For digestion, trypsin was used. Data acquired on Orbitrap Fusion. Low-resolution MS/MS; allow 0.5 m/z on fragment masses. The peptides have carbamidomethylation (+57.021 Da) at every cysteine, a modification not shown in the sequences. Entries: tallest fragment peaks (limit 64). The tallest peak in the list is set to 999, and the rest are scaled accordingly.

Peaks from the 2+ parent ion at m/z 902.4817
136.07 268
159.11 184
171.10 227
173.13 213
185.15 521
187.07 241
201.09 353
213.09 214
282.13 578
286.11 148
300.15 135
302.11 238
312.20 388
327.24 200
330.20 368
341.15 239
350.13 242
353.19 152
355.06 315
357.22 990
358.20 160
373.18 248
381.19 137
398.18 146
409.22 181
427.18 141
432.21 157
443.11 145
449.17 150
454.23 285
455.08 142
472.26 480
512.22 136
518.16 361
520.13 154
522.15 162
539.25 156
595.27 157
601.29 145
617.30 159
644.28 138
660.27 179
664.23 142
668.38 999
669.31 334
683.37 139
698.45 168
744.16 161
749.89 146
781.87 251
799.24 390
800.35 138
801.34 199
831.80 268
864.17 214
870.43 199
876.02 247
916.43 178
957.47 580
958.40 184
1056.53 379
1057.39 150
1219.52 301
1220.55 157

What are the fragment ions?
y3 = 357.22 | y4 = 472.26 | y6 = 668.38 | y7 = 799.24 | y8 = 870.43 | y9 = 957.47 | y10 = 1056.53 | y11 = 1219.52 | b2 = 213.09 | b3 = 300.15 | y4-H2O = 454.23 | b3-H2O = 282.13 | b4-H2O = 381.19 | b9-H2O = 916.43 | a2 = 185.15 | Y immonium = 136.07 | y3 13C = 358.20 | y6 13C = 669.31 | y7 13C = 800.35 | y9 13C = 958.40 | y10 13C = 1057.39 | y11 13C = 1220.55

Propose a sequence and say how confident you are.
VISVDAYVSAMPVDPLK
Assignment confidence: 0.99

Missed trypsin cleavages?
No missed cleavages.

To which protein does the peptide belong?
Phytoene dehydrogenase (Tery_4011, Q10XJ3), residues 263 to 279.